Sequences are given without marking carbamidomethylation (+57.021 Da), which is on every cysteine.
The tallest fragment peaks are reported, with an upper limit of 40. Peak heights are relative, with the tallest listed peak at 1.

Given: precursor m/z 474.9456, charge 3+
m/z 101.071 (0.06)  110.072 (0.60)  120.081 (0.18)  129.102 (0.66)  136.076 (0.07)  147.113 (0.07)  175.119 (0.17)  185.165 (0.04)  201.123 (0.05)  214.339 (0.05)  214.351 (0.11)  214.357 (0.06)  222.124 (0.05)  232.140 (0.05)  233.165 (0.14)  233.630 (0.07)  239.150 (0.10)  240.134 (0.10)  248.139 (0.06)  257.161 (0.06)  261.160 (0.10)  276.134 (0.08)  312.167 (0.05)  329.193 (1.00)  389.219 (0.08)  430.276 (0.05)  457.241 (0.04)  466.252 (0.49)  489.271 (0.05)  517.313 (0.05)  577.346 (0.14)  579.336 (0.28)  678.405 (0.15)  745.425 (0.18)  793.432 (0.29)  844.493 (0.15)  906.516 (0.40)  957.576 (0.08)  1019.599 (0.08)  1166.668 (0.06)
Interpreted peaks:
mz,ion
175.12,y1
232.14,y2
329.19,y3
466.25,y4
233.63,y4++
579.34,y5
678.41,y6
793.43,y7
906.52,y8
1019.60,y9
1166.67,y10
257.16,b2
517.31,b4
745.43,b6
844.49,b7
957.58,b8
312.17,y3-NH3
239.15,b2-H2O
240.13,b2-NH3
120.08,b2-H2O++
233.17,internal FI-CO
248.14,internal QF-CO
261.16,internal FI
276.13,internal QF
389.22,internal QFI
489.27,internal FIID
101.07,Q immonium
110.07,H immonium
Interpretation: KQFIIDVLHPGR, confident, 99%
PTMs: none | Calculated monoisotopic mass: 1421.8143 Da | Explained intensity: 79% | Measured neutral mass: 1421.815 Da | Residues the ladder does not order: K1-Q2

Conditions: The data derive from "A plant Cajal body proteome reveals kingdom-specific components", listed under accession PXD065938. The sample comes from Nicotiana benthamiana. Sample conditions: material: leaf; extract: streptavidin-enriched biotinylated proteins; treatment: biotin labelling; method: Q Exactive HF, top7; pooled peak list. Proteolytic enzyme: trypsin. Processing: isotope clusters collapsed and converted to charge 1; other peaks left as measured.